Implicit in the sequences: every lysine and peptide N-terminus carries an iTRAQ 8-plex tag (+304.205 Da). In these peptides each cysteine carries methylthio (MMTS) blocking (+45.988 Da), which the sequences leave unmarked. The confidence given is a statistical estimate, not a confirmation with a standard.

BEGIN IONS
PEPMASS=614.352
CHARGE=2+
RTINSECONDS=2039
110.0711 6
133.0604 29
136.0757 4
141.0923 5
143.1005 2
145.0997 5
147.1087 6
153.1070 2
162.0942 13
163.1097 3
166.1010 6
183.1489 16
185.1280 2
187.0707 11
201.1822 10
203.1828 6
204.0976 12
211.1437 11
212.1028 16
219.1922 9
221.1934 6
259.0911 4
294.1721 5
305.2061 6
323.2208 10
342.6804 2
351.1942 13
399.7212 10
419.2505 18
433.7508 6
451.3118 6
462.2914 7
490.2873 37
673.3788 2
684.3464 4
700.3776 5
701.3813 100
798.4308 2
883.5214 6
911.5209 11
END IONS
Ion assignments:
ion	m/z
y1	133.0604
PL-CO internal	183.1489
LA internal	185.1280
y2-NH3	187.0707
y2	204.0976
PL internal	211.1437
PN internal	212.1028
b1	419.2505
a2	462.2914
b2	490.2873
b4-NH3	684.3464
b4	701.3813
b5	798.4308
a6	883.5214
b6	911.5209
Top hit: NAPNPLLAN
Match probability: 99%
Explained intensity: 65%
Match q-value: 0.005
From protein: Tissue-type plasminogen activator (Plat, A0A0V1JRY1)
Residues whose order the peaks leave open: P3-N4

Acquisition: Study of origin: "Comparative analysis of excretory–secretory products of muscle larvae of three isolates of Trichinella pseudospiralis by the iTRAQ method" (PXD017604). Taxon: Trichinella pseudospiralis. Excretory-secretory products of muscle larvae from three geographic isolates of Trichinella pseudospiralis (Russia, USA, Australia) were compared by iTRAQ-based quantitative proteomics. Each isolate was labelled with two iTRAQ channels, and all six were pooled, so every run holds all isolates. ES proteins digested enzymatically, labelled with iTRAQ (113/117 USA, 114/118 AUS, 115/119 RUS), pooled and fractionated; LC-MS/MS on Q Exactive. Sample details: material: excretory-secretory products of muscle larvae; time: muscle larva stage; isolates mixed: USA, Australia, Russia (2 channels each). The protease here was trypsin. Data acquired on Q Exactive.